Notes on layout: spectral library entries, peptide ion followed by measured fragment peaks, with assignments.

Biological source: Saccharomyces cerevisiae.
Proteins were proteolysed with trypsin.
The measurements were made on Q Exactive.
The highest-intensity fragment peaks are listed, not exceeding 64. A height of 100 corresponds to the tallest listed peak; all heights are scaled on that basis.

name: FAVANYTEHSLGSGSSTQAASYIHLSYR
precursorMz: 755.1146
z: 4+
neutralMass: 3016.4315
Mz: [219.08, 219.11, 230.11, 243.11, 246.18, 250.12, 273.16, 298.08, 318.18, 338.18, 345.25, 383.19, 390.17, 425.21, 447.13, 457.12, 473.31, 475.13, 489.24, 519.77, 538.30, 555.29, 562.16, 587.35, 590.81, 591.31, 646.83, 654.84, 659.18, 675.36, 677.18, 716.29, 734.42, 737.34, 746.35, 776.25, 788.33, 788.44, 833.49, 846.39, 892.93, 898.40, 901.09, 902.40, 948.51, 949.50, 949.97, 951.52, 973.44, 1017.53, 1035.54, 1038.54, 1061.51, 1064.46, 1109.57, 1176.54, 1180.61, 1263.61, 1291.63, 1308.66, 1374.61, 1409.72, 1491.71, 1496.72]
RelativeIntensity: [7, 100, 3, 6, 18, 3, 12, 7, 22, 21, 10, 5, 7, 28, 23, 3, 7, 13, 4, 11, 30, 9, 12, 19, 3, 6, 5, 6, 13, 57, 14, 7, 49, 8, 13, 6, 4, 31, 22, 6, 8, 5, 7, 8, 26, 13, 6, 23, 7, 5, 71, 65, 11, 8, 66, 6, 48, 14, 6, 15, 3, 7, 6, 3]
assignment: [null, "b2", "int. TQ", null, null, null, null, null, "b3", "y2", null, null, null, "y3", null, null, null, null, null, "y8 2+", "y4", "y9 2+", null, null, "y10 2+", null, null, "y11 2+", null, "y5", null, null, null, null, null, null, null, "y6", null, "b17-H2O 2+", "y17 2+", null, null, null, null, null, null, null, null, null, null, "y8", "y20 2+", null, "y9", null, "y10", null, "y11-NH3", "y11", null, "y12", null, null]
Certainty: almost certain